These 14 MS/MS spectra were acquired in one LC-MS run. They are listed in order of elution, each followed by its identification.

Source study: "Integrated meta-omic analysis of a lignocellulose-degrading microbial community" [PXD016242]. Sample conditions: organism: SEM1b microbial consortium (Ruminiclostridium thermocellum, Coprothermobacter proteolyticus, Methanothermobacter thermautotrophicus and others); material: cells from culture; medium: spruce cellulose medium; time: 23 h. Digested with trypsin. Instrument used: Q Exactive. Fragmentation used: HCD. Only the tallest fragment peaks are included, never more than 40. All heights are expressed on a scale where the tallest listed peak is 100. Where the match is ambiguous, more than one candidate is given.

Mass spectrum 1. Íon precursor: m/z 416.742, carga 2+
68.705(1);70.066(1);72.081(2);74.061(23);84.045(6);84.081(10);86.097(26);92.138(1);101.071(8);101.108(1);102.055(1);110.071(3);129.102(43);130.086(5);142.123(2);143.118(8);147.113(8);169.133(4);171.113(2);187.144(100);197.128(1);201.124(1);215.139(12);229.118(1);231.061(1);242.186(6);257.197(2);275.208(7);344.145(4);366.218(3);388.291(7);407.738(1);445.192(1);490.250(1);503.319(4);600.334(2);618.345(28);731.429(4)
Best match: TLDDLKK [99%]
Elemental formula: C36H65N9O13 | Calculated mass: 831.4702 Da | Cleavages seen: 6 of 6 | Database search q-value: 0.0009
Fragment annotation:
68.705(1) (?);70.066(1) (?);72.081(2) (?);74.061(23) (a1);84.045(6) (?);84.081(10) (immonium K-NH3);86.097(26) (immonium L/I);92.138(1) (?);101.071(8) (?);101.108(1) (immonium K);102.055(1) (?);110.071(3) (?);129.102(43) (y1-H2O);130.086(5) (y1-NH3);142.123(2) (?);143.118(8) (?);147.113(8) (y1);169.133(4) (?);171.113(2) (?);187.144(100) (a2);197.128(1) (b2-H2O);201.124(1) (internal LD-CO);215.139(12) (b2);229.118(1) (internal LD);231.061(1) (internal DD);242.186(6) (internal LK);257.197(2) (y2-H2O);275.208(7) (y2);344.145(4) (internal LDD);366.218(3) (y6^2);388.291(7) (y3);407.738(1) (p-H2O^2);445.192(1) (b4);490.250(1) (?);503.319(4) (y4);600.334(2) (y5-H2O);618.345(28) (y5);731.429(4) (y6)

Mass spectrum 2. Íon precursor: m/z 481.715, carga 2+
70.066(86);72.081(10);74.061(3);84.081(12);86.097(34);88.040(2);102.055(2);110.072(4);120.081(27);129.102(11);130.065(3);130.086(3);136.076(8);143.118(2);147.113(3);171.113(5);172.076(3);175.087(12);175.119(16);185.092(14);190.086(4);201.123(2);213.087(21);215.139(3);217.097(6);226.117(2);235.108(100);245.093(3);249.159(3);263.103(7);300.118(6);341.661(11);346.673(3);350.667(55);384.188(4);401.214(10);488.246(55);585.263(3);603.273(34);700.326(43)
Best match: DFPDSPER [99%]
Elemental formula: C41H59N11O16 | Calculated mass: 961.4141 Da | Cleavages seen: 5 of 7 | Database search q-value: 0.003 | Species: Acetivibrio thermocellus
Fragment annotation:
70.066(86) (immonium P);72.081(10) (?);74.061(3) (?);84.081(12) (?);86.097(34) (?);88.040(2) (a1);102.055(2) (immonium E);110.072(4) (?);120.081(27) (immonium F);129.102(11) (?);130.065(3) (?);130.086(3) (?);136.076(8) (?);143.118(2) (?);147.113(3) (?);171.113(5) (?);172.076(3) (?);175.087(12) (?);175.119(16) (y1);185.092(14) (internal SP);190.086(4) (?);201.123(2) (?);213.087(21) (internal PD);215.139(3) (?);217.097(6) (?);226.117(2) (?);235.108(100) (a2);245.093(3) (b2-H2O);249.159(3) (?);263.103(7) (b2);300.118(6) (internal PDS);341.661(11) (y6-H2O^2);346.673(3) (?);350.667(55) (y6^2);384.188(4) (y3-NH3);401.214(10) (y3);488.246(55) (y4);585.263(3) (y5-H2O);603.273(34) (y5);700.326(43) (y6)

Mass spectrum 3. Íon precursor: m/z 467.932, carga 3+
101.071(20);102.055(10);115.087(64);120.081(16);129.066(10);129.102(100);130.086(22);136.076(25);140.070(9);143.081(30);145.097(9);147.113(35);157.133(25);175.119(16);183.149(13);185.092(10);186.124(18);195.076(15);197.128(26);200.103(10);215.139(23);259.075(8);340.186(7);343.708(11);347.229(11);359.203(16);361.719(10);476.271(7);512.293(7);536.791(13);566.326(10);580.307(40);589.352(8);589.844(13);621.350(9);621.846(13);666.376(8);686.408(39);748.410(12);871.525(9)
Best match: AAQM[Oxidation]LGKPIESLK [99%]
Elemental formula: C61H108N16O19S | Calculated mass: 1400.7697 Da | Cleavages seen: 8 of 12 | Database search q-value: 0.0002 | Species: Acetivibrio thermocellus
Fragment annotation:
101.071(20) (immonium Q);102.055(10) (immonium E);115.087(64) (a2);120.081(16) (?);129.066(10) (?);129.102(100) (y1-H2O);130.086(22) (y1-NH3);136.076(25) (?);140.070(9) (?);143.081(30) (b2);145.097(9) (?);147.113(35) (y1);157.133(25) (?);175.119(16) (?);183.149(13) (?);185.092(10) (?);186.124(18) (?);195.076(15) (?);197.128(26) (?);200.103(10) (?);215.139(23) (?);259.075(8) (?);340.186(7) (internal PIE);343.708(11) (y6^2);347.229(11) (y3);359.203(16) (?);361.719(10) (?);476.271(7) (y4);512.293(7) (?);536.791(13) (?);566.326(10) (y10^2);580.307(40) (?);589.352(8) (y5);589.844(13) (?);621.350(9) (y11-H2O^2);621.846(13) (y11-NH3^2);666.376(8) (?);686.408(39) (y6);748.410(12) (?);871.525(9) (y8)

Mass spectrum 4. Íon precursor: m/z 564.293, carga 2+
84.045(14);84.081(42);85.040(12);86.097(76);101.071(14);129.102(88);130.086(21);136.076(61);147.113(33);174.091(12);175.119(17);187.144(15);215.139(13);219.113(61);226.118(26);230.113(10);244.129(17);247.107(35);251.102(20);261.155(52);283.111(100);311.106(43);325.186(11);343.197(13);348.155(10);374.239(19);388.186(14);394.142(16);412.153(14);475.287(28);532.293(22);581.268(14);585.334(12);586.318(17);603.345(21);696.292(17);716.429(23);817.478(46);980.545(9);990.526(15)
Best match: M[Oxidation]YTIQTLNK [99%]
Elemental formula: C49H82N12O16S | Calculated mass: 1126.5692 Da | Cleavages seen: 8 of 8 | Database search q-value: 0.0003 | Species: Acetivibrio thermocellus
Fragment annotation:
84.045(14) (immonium Q-NH3);84.081(42) (immonium K-NH3);85.040(12) (?);86.097(76) (immonium L/I);101.071(14) (immonium Q);129.102(88) (y1-H2O);130.086(21) (y1-NH3);136.076(61) (immonium Y);147.113(33) (y1);174.091(12) (?);175.119(17) (?);187.144(15) (internal TI-CO);215.139(13) (internal TI);219.113(61) (?);226.118(26) (?);230.113(10) (internal QT);244.129(17) (y2-NH3);247.107(35) (b2-CH4SO);251.102(20) (?);261.155(52) (y2);283.111(100) (a2);311.106(43) (b2);325.186(11) (internal TIQ-H2O);343.197(13) (internal TIQ);348.155(10) (b3-CH4SO);374.239(19) (y3);388.186(14) (?);394.142(16) (b3-H2O);412.153(14) (b3);475.287(28) (y4);532.293(22) (p-CH4SO^2);581.268(14) (?);585.334(12) (y5-H2O);586.318(17) (y5-NH3);603.345(21) (y5);696.292(17) (?);716.429(23) (y6);817.478(46) (y7);980.545(9) (y8);990.526(15) (?)

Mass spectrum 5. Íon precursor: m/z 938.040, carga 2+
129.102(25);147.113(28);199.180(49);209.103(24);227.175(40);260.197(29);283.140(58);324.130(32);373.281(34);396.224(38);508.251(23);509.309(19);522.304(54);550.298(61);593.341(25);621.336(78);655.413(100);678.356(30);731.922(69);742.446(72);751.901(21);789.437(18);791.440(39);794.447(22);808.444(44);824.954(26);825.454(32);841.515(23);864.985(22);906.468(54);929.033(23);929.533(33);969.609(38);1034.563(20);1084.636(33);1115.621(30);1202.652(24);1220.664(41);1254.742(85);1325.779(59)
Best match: ILADHAGLDKVSPGQLIK [99%]
Elemental formula: C84H143N23O25 | Calculated mass: 1874.0625 Da | Cleavages seen: 14 of 17 | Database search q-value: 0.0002 | Species: Acetivibrio thermocellus
Fragment annotation:
129.102(25) (y1-H2O);147.113(28) (y1);199.180(49) (a2);209.103(24) (internal HA);227.175(40) (b2);260.197(29) (y2);283.140(58) (internal PGQ);324.130(32) (internal ADH);373.281(34) (y3);396.224(38) (internal PGQL);508.251(23) (?);509.309(19) (internal PGQLI);522.304(54) (a5);550.298(61) (b5);593.341(25) (a6);621.336(78) (b6);655.413(100) (y6);678.356(30) (b7);731.922(69) (y14^2);742.446(72) (y7);751.901(21) (b15^2);789.437(18) (y15^2);791.440(39) (b8);794.447(22) (?);808.444(44) (b16^2);824.954(26) (y16^2);825.454(32) (y16^2 isotope);841.515(23) (y8);864.985(22) (b17^2);906.468(54) (b9);929.033(23) (p-H2O^2);929.533(33) (p-NH3^2);969.609(38) (y9);1034.563(20) (b10);1084.636(33) (y10);1115.621(30) (b11-H2O);1202.652(24) (b12-H2O);1220.664(41) (b12);1254.742(85) (y12);1325.779(59) (y13)

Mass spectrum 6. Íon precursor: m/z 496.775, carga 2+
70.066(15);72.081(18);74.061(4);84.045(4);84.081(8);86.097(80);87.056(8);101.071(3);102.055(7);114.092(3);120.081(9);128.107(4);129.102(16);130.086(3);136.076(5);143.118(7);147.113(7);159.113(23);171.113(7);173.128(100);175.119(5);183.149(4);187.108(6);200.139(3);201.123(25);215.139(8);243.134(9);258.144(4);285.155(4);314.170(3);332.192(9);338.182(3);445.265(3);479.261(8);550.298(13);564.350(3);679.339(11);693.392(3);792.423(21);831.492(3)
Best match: SILEAFGQK [99%]
Elemental formula: C45H73N11O14 | Calculated mass: 991.5338 Da | Cleavages seen: 6 of 8 | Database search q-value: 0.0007 | Species: Acetivibrio thermocellus
Fragment annotation:
70.066(15) (?);72.081(18) (?);74.061(4) (?);84.045(4) (immonium E-H2O);84.081(8) (immonium K-NH3);86.097(80) (immonium L/I);87.056(8) (?);101.071(3) (immonium Q);102.055(7) (immonium E);114.092(3) (?);120.081(9) (immonium F);128.107(4) (?);129.102(16) (y1-H2O);130.086(3) (y1-NH3);136.076(5) (?);143.118(7) (?);147.113(7) (y1);159.113(23) (?);171.113(7) (?);173.128(100) (a2);175.119(5) (?);183.149(4) (?);187.108(6) (?);200.139(3) (?);201.123(25) (b2);215.139(8) (internal LE-CO);243.134(9) (internal LE);258.144(4) (y2-NH3);285.155(4) (?);314.170(3) (internal LEA);332.192(9) (y3);338.182(3) (?);445.265(3) (?);479.261(8) (y4);550.298(13) (y5);564.350(3) (?);679.339(11) (y6);693.392(3) (?);792.423(21) (y7);831.492(3) (?)

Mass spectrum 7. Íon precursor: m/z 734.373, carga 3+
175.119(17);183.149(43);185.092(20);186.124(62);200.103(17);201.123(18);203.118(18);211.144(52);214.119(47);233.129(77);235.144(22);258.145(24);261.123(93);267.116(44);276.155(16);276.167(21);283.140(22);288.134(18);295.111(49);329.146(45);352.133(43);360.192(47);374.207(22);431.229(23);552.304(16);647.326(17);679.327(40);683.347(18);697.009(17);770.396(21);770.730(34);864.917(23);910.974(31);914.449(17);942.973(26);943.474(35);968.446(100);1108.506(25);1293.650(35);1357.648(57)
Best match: IPYVAQTAPFGNM[Oxidation]KDLYEK [90%]
Elemental formula: C101H153N23O30S | Calculated mass: 2200.0874 Da | Cleavages seen: 6 of 18 | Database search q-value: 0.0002 | Species: Acetivibrio thermocellus
Fragment annotation:
175.119(17) (?);183.149(43) (a2);185.092(20) (?);186.124(62) (?);200.103(17) (?);201.123(18) (?);203.118(18) (?);211.144(52) (b2);214.119(47) (?);233.129(77) (?);235.144(22) (?);258.145(24) (y2-H2O);261.123(93) (?);267.116(44) (?);276.155(16) (y2);276.167(21) (?);283.140(22) (?);288.134(18) (?);295.111(49) (?);329.146(45) (?);352.133(43) (?);360.192(47) (internal PYV);374.207(22) (b3);431.229(23) (internal PYVA);552.304(16) (y4);647.326(17) (y11-CH4SO^2);679.327(40) (y11^2);683.347(18) (?);697.009(17) (?);770.396(21) (?);770.730(34) (?);864.917(23) (y15^2);910.974(31) (?);914.449(17) (y16^2);942.973(26) (?);943.474(35) (?);968.446(100) (?);1108.506(25) (?);1293.650(35) (y11-CH4SO);1357.648(57) (y11)

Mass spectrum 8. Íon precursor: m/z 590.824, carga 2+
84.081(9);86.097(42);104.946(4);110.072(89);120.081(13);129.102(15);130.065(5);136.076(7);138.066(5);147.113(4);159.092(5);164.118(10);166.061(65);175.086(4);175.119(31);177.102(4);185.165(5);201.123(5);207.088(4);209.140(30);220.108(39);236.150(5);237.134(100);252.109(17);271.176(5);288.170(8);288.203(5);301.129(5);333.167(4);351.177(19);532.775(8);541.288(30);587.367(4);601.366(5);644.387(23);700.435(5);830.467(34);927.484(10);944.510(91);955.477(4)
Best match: VHNWGWLLR [99%]
Elemental formula: C57H81N17O11 | Calculated mass: 1179.6301 Da | Cleavages seen: 7 of 8 | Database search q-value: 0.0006 | Species: Thermoclostridium stercorarium
Fragment annotation:
84.081(9) (?);86.097(42) (immonium L/I);104.946(4) (?);110.072(89) (immonium H);120.081(13) (?);129.102(15) (?);130.065(5) (?);136.076(7) (?);138.066(5) (?);147.113(4) (?);159.092(5) (immonium W);164.118(10) (?);166.061(65) (?);175.086(4) (?);175.119(31) (y1);177.102(4) (?);185.165(5) (?);201.123(5) (?);207.088(4) (?);209.140(30) (a2);220.108(39) (?);236.150(5) (?);237.134(100) (b2);252.109(17) (internal HN);271.176(5) (y2-NH3);288.170(8) (?);288.203(5) (y2);301.129(5) (internal NW);333.167(4) (b3-H2O);351.177(19) (b3);532.775(8) (y8-NH3^2);541.288(30) (y8^2);587.367(4) (y4);601.366(5) (?);644.387(23) (y5);700.435(5) (?);830.467(34) (y6);927.484(10) (y7-NH3);944.510(91) (y7);955.477(4) (?)

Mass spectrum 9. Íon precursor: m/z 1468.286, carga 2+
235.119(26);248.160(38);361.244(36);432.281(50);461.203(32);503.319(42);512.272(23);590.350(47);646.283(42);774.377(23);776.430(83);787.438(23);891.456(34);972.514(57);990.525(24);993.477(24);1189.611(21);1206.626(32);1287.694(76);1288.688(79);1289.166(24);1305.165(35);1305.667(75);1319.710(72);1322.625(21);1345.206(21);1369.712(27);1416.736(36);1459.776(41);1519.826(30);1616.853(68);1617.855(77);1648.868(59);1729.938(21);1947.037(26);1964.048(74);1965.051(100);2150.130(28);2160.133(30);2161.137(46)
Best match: VVKPFTDANPHITVEPTVVDWSAALTK [99%]
Elemental formula: C135H211N33O40 | Calculated mass: 2934.5491 Da | Cleavages seen: 15 of 26 | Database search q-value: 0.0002 | Species: Acetivibrio thermocellus
Fragment annotation:
235.119(26) (internal PH);248.160(38) (y2);361.244(36) (y3);432.281(50) (y4);461.203(32) (internal PFTD);503.319(42) (y5);512.272(23) (internal PTVVD);590.350(47) (y6);646.283(42) (internal PFTDAN);774.377(23) (?);776.430(83) (y7);787.438(23) (b7);891.456(34) (y8);972.514(57) (b9);990.525(24) (y9);993.477(24) (?);1189.611(21) (?);1206.626(32) (b11);1287.694(76) (y12);1288.688(79) (y12 isotope);1289.166(24) (?);1305.165(35) (y24^2);1305.667(75) (y24^2 isotope);1319.710(72) (b12);1322.625(21) (?);1345.206(21) (?);1369.712(27) (?);1416.736(36) (y13);1459.776(41) (p-NH3^2);1519.826(30) (b14);1616.853(68) (y15);1617.855(77) (y15 isotope);1648.868(59) (b15);1729.938(21) (y16);1947.037(26) (y18-NH3);1964.048(74) (y18);1965.051(100) (y18 isotope);2150.130(28) (?);2160.133(30) (b20);2161.137(46) (b20 isotope)

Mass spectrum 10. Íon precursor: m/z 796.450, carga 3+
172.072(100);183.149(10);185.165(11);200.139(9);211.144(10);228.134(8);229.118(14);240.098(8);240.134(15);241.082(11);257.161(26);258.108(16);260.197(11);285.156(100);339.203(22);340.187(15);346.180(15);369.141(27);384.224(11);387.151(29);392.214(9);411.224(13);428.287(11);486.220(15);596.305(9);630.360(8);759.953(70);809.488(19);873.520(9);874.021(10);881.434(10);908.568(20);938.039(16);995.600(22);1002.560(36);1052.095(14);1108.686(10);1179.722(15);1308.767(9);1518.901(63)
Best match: GNLVEEQVPLEALSPLRNPAIK [99%]
Elemental formula: C106H179N29O33 | Calculated mass: 2386.3220 Da | Cleavages seen: 14 of 21 | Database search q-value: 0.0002 | Species: Methanothermobacter thermautotrophicus
Fragment annotation:
172.072(100) (b2);183.149(10) (internal PL-CO);185.165(11) (?);200.139(9) (internal NL-CO);211.144(10) (internal PL);228.134(8) (internal NL);229.118(14) (internal VE);240.098(8) (internal EQ-H2O);240.134(15) (?);241.082(11) (?);257.161(26) (a3);258.108(16) (internal EQ);260.197(11) (y2);285.156(100) (b3);339.203(22) (?);340.187(15) (internal PLE);346.180(15) (?);369.141(27) (internal EEQ-H2O);384.224(11) (b4);387.151(29) (internal EEQ);392.214(9) (?);411.224(13) (internal PLEA);428.287(11) (y4);486.220(15) (internal VEEQ);596.305(9) (?);630.360(8) (?);759.953(70) (y14^2);809.488(19) (y15^2);873.520(9) (y16^2);874.021(10) (y16^2 isotope);881.434(10) (?);908.568(20) (y8);938.039(16) (y17^2);995.600(22) (y9);1002.560(36) (y18^2);1052.095(14) (y19^2);1108.686(10) (y10);1179.722(15) (y11);1308.767(9) (y12);1518.901(63) (y14)

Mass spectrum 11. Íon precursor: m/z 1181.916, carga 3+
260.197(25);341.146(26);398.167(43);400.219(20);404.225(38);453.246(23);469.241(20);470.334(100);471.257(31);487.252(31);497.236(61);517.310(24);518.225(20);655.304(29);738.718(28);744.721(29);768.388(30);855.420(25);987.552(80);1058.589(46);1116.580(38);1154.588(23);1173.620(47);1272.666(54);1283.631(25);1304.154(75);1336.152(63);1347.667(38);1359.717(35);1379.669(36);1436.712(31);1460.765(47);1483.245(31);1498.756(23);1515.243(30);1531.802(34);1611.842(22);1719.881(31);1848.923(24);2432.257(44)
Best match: AGTEGVGTLSPGTLEM[Oxidation]SNVDLSKEFTEM[Oxidation]IITQR [90%]
Elemental formula: C149H247N39O56S2 | Calculated mass: 3542.7120 Da | Cleavages seen: 9 of 32 | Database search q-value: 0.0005 | Species: Acetivibrio thermocellus
Fragment annotation:
260.197(25) (?);341.146(26) (b4-H2O);398.167(43) (b5-H2O);400.219(20) (?);404.225(38) (y3);453.246(23) (?);469.241(20) (?);470.334(100) (?);471.257(31) (?);487.252(31) (?);497.236(61) (b6-H2O);517.310(24) (y4);518.225(20) (?);655.304(29) (b8-H2O);738.718(28) (?);744.721(29) (?);768.388(30) (b9-H2O);855.420(25) (b10-H2O);987.552(80) (?);1058.589(46) (?);1116.580(38) (?);1154.588(23) (y9);1173.620(47) (?);1272.666(54) (?);1283.631(25) (y10);1304.154(75) (y23-CH4SO^2);1336.152(63) (y23^2);1347.667(38) (y24-CH4SO^2);1359.717(35) (?);1379.669(36) (y24^2);1436.712(31) (?);1460.765(47) (?);1483.245(31) (y27-CH4SO^2);1498.756(23) (y12);1515.243(30) (y27^2);1531.802(34) (?);1611.842(22) (y13);1719.881(31) (?);1848.923(24) (?);2432.257(44) (?)

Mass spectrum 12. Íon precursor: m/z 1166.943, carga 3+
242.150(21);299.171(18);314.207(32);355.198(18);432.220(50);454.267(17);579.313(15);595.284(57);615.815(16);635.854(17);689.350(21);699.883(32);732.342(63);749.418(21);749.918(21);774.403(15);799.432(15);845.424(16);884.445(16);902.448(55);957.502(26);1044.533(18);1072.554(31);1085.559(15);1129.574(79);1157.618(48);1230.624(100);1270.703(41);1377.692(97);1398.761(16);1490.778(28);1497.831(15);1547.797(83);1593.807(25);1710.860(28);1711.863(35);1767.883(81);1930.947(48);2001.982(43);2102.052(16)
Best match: TLVSAGADKNSLIQVAYGYGLFTGGLGIHYGAER [99%]
Elemental formula: C158H244N42O48 | Calculated mass: 3497.7943 Da | Cleavages seen: 21 of 33 | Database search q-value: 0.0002 | Species: Acetivibrio thermocellus
Fragment annotation:
242.150(21) (internal IQ);299.171(18) (internal QVA);314.207(32) (b3);355.198(18) (?);432.220(50) (y4);454.267(17) (b5-H2O);579.313(15) (b12^2);595.284(57) (y5);615.815(16) (y12^2);635.854(17) (b13^2);689.350(21) (y13^2);699.883(32) (b14^2);732.342(63) (y6);749.418(21) (b15^2);749.918(21) (b15^2 isotope);774.403(15) (y15^2);799.432(15) (?);845.424(16) (y7);884.445(16) (y17^2);902.448(55) (y8);957.502(26) (b10);1044.533(18) (b11);1072.554(31) (y10);1085.559(15) (?);1129.574(79) (y11);1157.618(48) (b12);1230.624(100) (y12);1270.703(41) (b13);1377.692(97) (y13);1398.761(16) (b14);1490.778(28) (y14);1497.831(15) (b15);1547.797(83) (y15);1593.807(25) (?);1710.860(28) (y16);1711.863(35) (y16 isotope);1767.883(81) (y17);1930.947(48) (y18);2001.982(43) (y19);2102.052(16) (?)

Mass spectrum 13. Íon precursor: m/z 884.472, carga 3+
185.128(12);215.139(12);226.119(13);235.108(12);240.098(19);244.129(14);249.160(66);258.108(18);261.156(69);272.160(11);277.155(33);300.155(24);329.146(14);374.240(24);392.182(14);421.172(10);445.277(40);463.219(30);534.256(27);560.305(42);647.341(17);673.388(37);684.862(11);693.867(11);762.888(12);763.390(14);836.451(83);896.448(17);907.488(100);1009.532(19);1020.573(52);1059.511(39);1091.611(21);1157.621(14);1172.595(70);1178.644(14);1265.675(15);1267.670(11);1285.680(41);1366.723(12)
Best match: LYTGIGTHTDIITSSAIAYIDAINK [99%]
Elemental formula: C119H191N29O39 | Calculated mass: 2650.3854 Da | Cleavages seen: 15 of 24 | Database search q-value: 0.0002 | Species: Acetivibrio thermocellus
Fragment annotation:
185.128(12) (internal AI);215.139(12) (internal IT);226.119(13) (?);235.108(12) (internal AY);240.098(19) (?);244.129(14) (y2-NH3);249.160(66) (a2);258.108(18) (?);261.156(69) (y2);272.160(11) (internal TGI);277.155(33) (b2);300.155(24) (internal IDA);329.146(14) (?);374.240(24) (y3);392.182(14) (internal YID);421.172(10) (?);445.277(40) (y4);463.219(30) (internal AYID);534.256(27) (?);560.305(42) (y5);647.341(17) (?);673.388(37) (y6);684.862(11) (b13-H2O^2);693.867(11) (b13^2);762.888(12) (?);763.390(14) (?);836.451(83) (y7);896.448(17) (?);907.488(100) (y8);1009.532(19) (?);1020.573(52) (y9);1059.511(39) (b10);1091.611(21) (y10);1157.621(14) (?);1172.595(70) (b11);1178.644(14) (y11);1265.675(15) (y12);1267.670(11) (b12-H2O);1285.680(41) (b12);1366.723(12) (y13)

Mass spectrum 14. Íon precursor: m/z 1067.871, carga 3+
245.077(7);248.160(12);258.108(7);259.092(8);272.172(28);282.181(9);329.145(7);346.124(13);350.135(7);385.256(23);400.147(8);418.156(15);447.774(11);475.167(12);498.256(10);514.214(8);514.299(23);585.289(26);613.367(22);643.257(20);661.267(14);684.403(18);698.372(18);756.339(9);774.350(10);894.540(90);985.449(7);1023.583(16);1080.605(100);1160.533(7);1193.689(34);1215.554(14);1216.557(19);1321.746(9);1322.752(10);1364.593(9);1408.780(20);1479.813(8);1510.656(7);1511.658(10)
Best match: TDEESVLQTIDYAEQASQLGEPLAVELPR [99%]
Elemental formula: C138H221N35O52 | Calculated mass: 3200.5725 Da | Cleavages seen: 16 of 28 | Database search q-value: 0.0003 | Species: Coprothermobacter proteolyticus
Fragment annotation:
245.077(7) (internal DE);248.160(12) (?);258.108(7) (internal EQ);259.092(8) (internal EE);272.172(28) (y2);282.181(9) (internal PLA);329.145(7) (internal AEQ);346.124(13) (b3);350.135(7) (internal DYA);385.256(23) (y3);400.147(8) (?);418.156(15) (?);447.774(11) (y8^2);475.167(12) (b4);498.256(10) (?);514.214(8) (?);514.299(23) (y4);585.289(26) (?);613.367(22) (y5);643.257(20) (b6-H2O);661.267(14) (b6);684.403(18) (y6);698.372(18) (?);756.339(9) (b7-H2O);774.350(10) (b7);894.540(90) (y8);985.449(7) (b9-H2O);1023.583(16) (y9);1080.605(100) (y10);1160.533(7) (?);1193.689(34) (y11);1215.554(14) (?);1216.557(19) (?);1321.746(9) (y12);1322.752(10) (y12 isotope);1364.593(9) (?);1408.780(20) (y13);1479.813(8) (y14);1510.656(7) (?);1511.658(10) (?)